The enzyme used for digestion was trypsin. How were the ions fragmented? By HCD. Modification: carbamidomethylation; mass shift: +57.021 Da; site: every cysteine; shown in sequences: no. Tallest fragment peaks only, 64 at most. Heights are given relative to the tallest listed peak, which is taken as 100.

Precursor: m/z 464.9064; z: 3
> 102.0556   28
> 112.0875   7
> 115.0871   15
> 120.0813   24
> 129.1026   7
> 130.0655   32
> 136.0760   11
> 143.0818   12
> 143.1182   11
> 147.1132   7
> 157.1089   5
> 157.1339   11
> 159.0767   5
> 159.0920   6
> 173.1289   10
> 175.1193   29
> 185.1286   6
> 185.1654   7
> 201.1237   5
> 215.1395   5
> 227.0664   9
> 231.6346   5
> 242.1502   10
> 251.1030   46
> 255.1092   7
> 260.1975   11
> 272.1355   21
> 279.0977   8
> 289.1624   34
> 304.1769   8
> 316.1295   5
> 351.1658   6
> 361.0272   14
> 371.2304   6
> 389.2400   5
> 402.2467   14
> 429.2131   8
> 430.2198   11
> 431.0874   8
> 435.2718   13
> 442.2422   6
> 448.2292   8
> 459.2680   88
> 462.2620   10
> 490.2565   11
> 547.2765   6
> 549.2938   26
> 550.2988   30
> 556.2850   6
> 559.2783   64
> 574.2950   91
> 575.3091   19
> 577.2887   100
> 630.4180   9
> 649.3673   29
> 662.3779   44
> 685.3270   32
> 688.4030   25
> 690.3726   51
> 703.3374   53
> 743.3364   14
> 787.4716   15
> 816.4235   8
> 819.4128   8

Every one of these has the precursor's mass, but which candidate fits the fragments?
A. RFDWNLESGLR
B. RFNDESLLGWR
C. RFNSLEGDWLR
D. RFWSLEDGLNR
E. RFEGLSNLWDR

D, i.e. RFWSLEDGLNR. The b and y ions that match come to 2 for A, 2 for B, 2 for C, 12 for D and 2 for E.

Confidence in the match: 99%
Fragment assignments: imm. E at 102.0556 | imm. R-NH3 at 112.0875 | imm. F at 120.0813 | y1-H2O at 157.1089 | imm. W at 159.0920 | int. SL-CO at 173.1289 | y1 at 175.1193 | int. SL at 201.1237 | y2-NH3 at 272.1355 | y2 at 289.1624 | b2 at 304.1769 | y3 at 402.2467 | y4-NH3 at 442.2422 | y4 at 459.2680 | a3 at 462.2620 | b3 at 490.2565 | a4 at 549.2938 | y5-H2O at 556.2850 | b4-H2O at 559.2783 | y5 at 574.2950 | b4 at 577.2887 | a5 at 662.3779 | y6-H2O at 685.3270 | b5 at 690.3726 | y6 at 703.3374 | y7 at 816.4235 | b6 at 819.4128